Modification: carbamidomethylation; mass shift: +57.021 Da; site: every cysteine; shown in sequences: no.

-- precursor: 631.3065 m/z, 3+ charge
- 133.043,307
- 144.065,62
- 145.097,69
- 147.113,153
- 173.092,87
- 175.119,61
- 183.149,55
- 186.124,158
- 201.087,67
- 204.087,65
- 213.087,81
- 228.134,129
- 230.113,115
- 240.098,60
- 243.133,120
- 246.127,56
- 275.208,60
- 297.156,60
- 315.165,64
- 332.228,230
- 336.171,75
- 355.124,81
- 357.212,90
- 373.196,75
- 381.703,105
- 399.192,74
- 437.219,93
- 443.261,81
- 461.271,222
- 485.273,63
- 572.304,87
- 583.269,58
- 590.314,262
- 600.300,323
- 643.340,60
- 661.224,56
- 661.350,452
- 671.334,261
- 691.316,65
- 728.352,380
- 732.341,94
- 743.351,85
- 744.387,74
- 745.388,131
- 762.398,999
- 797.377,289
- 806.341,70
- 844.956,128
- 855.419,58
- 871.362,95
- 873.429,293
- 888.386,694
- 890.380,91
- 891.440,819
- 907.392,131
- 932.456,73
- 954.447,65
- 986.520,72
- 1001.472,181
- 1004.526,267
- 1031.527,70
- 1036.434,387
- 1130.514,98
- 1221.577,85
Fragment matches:
- 147.11: y1
- 275.21: y2
- 332.23: y3
- 461.27: y4
- 590.31: y5
- 661.35: y6
- 762.40: y7
- 381.70: y7^2+
- 891.44: y8
- 1004.53: y9
- 1221.58: y11
- 357.21: b3
- 485.27: b4
- 600.30: b5
- 671.33: b6
- 336.17: b6^2+
- 728.35: b7
- 888.39: b8
- 1001.47: b9
- 1130.51: b10
- 443.26: y4-H2O
- 572.30: y5-H2O
- 643.34: y6-H2O
- 744.39: y7-H2O
- 873.43: y8-H2O
- 437.22: y8-H2O^2+
- 986.52: y9-H2O
- 583.27: b5-NH3
- 871.36: b8-NH3
- 145.10: internal TA-CO
- 173.09: internal TA
- 186.12: internal GK
- 201.09: internal AE
- 243.13: internal LE
- 297.16: internal EGK-H2O
- 315.17: internal EGK
- 133.04: imm(C(cam))
Sequence: KVEQDAGCLETAEEGKK, secure
Chemical formula: C77H130N22O31S
Precursor mass error: -0.9 ppm
Explained intensity: 74%
Protein match: Myosin-9 (MYH9, A0A671YF00)
Residues whose order the peaks leave open: K1-E3

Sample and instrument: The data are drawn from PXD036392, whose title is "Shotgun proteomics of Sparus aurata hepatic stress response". Biological source: Sparus aurata. Sample details: material: liver; trial: net handling; time: 45 days. Protein cleavage by trypsin. Note that the instrument was Q Exactive.